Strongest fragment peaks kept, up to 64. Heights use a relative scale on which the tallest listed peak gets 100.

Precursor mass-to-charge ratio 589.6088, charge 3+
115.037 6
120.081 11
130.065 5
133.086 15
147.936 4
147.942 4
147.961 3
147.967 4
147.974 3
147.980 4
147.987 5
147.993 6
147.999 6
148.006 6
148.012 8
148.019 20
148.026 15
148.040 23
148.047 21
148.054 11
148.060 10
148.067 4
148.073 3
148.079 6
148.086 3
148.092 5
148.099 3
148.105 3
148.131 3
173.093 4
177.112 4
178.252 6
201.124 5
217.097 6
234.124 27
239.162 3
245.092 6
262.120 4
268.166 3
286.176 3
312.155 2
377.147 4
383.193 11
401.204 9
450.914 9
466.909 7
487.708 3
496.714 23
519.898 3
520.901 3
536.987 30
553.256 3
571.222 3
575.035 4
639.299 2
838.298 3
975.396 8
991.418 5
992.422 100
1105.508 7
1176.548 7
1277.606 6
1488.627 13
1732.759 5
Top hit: unknown
Observed mass: 1765.805 Da

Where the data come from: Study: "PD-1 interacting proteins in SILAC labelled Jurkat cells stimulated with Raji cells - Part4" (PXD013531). The sample originates from Homo sapiens. Conditions of this sample: strain: Jurkat T cells with heavy-labelled Raji B cells; material: PD-1-OST affinity-purified complexes from cell lysate; extract: Strep-Tactin affinity purification. The protease here was trypsin. Measurements were performed with Orbitrap Fusion Lumos as the instrument. Fragment peaks have been charge-reduced to 1+ wherever their charge could be determined.